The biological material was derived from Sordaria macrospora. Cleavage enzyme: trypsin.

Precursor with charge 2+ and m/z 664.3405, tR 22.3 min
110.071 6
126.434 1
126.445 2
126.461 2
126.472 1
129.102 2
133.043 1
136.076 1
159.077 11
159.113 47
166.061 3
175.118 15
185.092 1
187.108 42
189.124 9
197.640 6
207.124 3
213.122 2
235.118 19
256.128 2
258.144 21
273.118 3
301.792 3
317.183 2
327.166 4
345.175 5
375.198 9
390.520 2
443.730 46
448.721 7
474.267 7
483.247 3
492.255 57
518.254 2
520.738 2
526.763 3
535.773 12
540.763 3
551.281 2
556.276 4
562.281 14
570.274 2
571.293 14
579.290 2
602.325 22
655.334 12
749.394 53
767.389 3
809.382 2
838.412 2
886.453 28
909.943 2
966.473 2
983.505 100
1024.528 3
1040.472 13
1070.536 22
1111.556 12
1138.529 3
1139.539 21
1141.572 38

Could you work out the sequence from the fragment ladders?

With a charge of 2+, the precursor at m/z 664.3405 amounts to 1326.666 Da as a neutral molecule.

Series: y; read from: C-terminus; start: water plus a proton (19.018):
y1 175.118: +156.100 = R
y3 375.198: +200.080 = a gap that could be A + E
y4 474.267: +99.069 = V
y5 602.325: +128.058 = Q
y6 749.394: +147.069 = F
y7 886.453: +137.059 = H
y8 983.505: +97.052 = P
y9 1070.536: +87.031 = S
y10 1141.572: +71.036 = A
MH+ exceeds the last y ion by 186.10, corresponding to a gap that could be S + V

b-ion ladder, read starting at the N-terminus, from a single proton (1.007):
b2 187.108: +186.101 = a gap that could be S + V
b3 258.144: +71.036 = A
b4 345.175: +87.031 = S
b6 579.290: +234.115 = a gap that could be A + Y, or F + S, or H + P
b? 1024.528: +445.238 = a gap, not read here
What is left from the last b ion to MH+ less water: 285.14 = a gap that could be E + R, or V + W

Joining the ladders at b 1024.528 and y 375.198: 71.04 = A
Joining the ladders at b 1024.528 and y 175.118: 129.04 = E

Partial sequence: <gap 186.101>ASPHFQVAER.

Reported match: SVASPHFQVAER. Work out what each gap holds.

186.101 = SV (calculated 186.100)
The whole peptide comes to 1326.668 Da, against 1326.666 measured.

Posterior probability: 99%
Peak annotations:
- 110.07: imm. H
- 159.08: internal AS
- 159.11: a2
- 175.12: y1
- 185.09: internal SP
- 187.11: b2
- 207.12: internal PH-CO
- 235.12: internal PH
- 256.13: internal ASP
- 258.14: b3
- 317.18: a4
- 327.17: b4-H2O
- 345.18: b4
- 375.20: y3
- 443.73: y7^2+
- 474.27: y4
- 483.25: y8-H2O^2+
- 492.26: y8^2+
- 526.76: y9-H2O^2+
- 535.77: y9^2+
- 562.28: y10-H2O^2+
- 571.29: y10^2+
- 579.29: b6
- 602.33: y5
- 655.33: precursor-H2O^2+
- 749.39: y6
- 886.45: y7
- 966.47: y8-NH3
- 983.51: y8
- 1024.53: b10
- 1070.54: y9
- 1141.57: y10